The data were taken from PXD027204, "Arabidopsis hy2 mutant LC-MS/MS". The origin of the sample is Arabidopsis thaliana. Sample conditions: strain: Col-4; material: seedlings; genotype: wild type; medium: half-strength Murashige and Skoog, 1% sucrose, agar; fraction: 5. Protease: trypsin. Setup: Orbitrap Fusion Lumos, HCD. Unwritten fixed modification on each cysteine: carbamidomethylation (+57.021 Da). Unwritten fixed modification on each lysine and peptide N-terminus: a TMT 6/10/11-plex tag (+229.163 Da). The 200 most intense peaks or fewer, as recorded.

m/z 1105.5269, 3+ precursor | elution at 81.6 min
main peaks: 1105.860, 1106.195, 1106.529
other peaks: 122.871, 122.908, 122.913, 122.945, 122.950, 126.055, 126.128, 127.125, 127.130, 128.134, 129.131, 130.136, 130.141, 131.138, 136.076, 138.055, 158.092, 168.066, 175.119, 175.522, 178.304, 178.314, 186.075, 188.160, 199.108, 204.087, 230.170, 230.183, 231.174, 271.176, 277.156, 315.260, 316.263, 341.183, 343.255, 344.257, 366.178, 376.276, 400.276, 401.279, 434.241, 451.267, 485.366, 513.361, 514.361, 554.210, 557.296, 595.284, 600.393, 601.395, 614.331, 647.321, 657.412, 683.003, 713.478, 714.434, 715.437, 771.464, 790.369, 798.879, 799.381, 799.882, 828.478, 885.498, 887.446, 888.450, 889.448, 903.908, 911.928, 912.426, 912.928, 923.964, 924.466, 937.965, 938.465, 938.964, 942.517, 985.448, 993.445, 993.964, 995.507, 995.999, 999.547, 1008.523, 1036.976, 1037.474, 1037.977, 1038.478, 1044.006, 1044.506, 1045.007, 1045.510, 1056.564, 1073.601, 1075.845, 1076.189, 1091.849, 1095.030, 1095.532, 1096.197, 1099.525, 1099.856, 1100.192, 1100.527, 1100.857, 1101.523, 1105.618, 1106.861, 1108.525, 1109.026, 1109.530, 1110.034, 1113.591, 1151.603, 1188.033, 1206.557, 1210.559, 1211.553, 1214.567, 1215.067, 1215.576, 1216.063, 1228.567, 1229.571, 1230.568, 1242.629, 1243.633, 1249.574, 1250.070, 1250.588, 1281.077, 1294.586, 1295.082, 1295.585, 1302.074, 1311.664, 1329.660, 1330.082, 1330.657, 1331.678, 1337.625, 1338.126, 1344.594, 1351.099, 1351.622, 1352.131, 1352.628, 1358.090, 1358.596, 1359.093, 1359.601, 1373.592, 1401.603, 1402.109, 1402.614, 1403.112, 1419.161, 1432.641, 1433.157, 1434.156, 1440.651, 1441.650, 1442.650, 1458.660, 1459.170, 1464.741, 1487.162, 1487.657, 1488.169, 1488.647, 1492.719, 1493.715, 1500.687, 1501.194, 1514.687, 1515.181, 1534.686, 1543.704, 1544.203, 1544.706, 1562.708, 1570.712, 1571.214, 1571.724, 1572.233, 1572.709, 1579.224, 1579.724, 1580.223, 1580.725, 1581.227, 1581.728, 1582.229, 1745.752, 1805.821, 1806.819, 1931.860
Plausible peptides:
1. LGLSGGGGGGGGGESYPERPDEPDCIYYLR: 0.99
PTMs: only the fixed ones
Calculated mass: 3313.5513 Da
Error: +2.3 ppm
Explained intensity: 48%
Order taken from the database: P17-E18, P20-D21, P23-D24, Y28-L29
Interpreted peaks:
reporter 126.128
reporter 127.125
reporter 127.130
reporter 128.134
reporter 129.131
reporter 130.136
reporter 130.141
reporter 131.138
immonium Y 136.076
y1-NH3+ 158.092
y1+ 175.119
intact tag 230.170
intact tag isotope 231.174
y2-NH3+ 271.176
internal IY 277.156
a1+ 315.260
a1+ isotope 316.263
b1+ 343.255
b1+ isotope 344.257
b2+ 400.276
b2+ isotope 401.279
y3-NH3+ 434.241
y3+ 451.267
a3+ 485.366
b3+ 513.361
b3+ isotope 514.361
internal PDEPD 554.210
internal PERPD 595.284
b4+ 600.393
b4+ isotope 601.395
y4+ 614.331
b5+ 657.412
b6+ 714.434
b6+ isotope 715.437
b7+ 771.464
y12-NH3++ 790.369
y12++ 798.879
y12++ isotope 799.381
y12++ 2nd isotope 799.882
b8+ 828.478
b9+ 885.498
y6+ 887.446
y6+ isotope 888.450
y6+ 2nd isotope 889.448
y14++ 911.928
y14++ isotope 912.426
y14++ 2nd isotope 912.928
b19++ 937.965
b19++ isotope 938.465
b19++ 2nd isotope 938.964
b10+ 942.517
y7-NH3+ 985.448
b11+ 999.547
y16++ 1036.976
y16++ isotope 1037.474
y16++ 2nd isotope 1037.977
y16++ 3rd isotope 1038.478
b21++ 1044.006
b21++ isotope 1044.506
b21++ 2nd isotope 1045.007
b21++ 3rd isotope 1045.510
b12+ 1056.564
y8+ 1099.525
y8+ isotope 1100.527
y8+ 2nd isotope 1101.523
b22++ 1108.525
b22++ isotope 1109.026
b22++ 2nd isotope 1109.530
b22++ 3rd isotope 1110.034
b13+ 1113.591
y9-H2O+ 1210.559
y9-NH3+ 1211.553
b24++ 1214.567
b24++ isotope 1215.067
b24++ 2nd isotope 1215.576
y9+ 1228.567
y9+ isotope 1229.571
y9+ 2nd isotope 1230.568
b14+ 1242.629
b14+ isotope 1243.633
b25++ 1294.586
b15+ 1329.660
b15+ isotope 1330.657
y26++ 1358.090
y26++ isotope 1358.596
y26++ 2nd isotope 1359.093
y26++ 3rd isotope 1359.601
y27++ 1401.603
y27++ isotope 1402.109
y27++ 2nd isotope 1402.614
y27++ 3rd isotope 1403.112
b27++ 1432.641
y11+ 1440.651
y11+ isotope 1441.650
y11+ 2nd isotope 1442.650
b16+ 1492.719
b16+ isotope 1493.715
b29++ 1570.712
b29++ isotope 1571.214
b29++ 2nd isotope 1571.724
b29++ 3rd isotope 1572.233
y12-NH3+ 1579.724
y12-NH3+ isotope 1580.725
y12-NH3+ 2nd isotope 1581.728
y14-NH3+ 1805.821
y14-NH3+ isotope 1806.819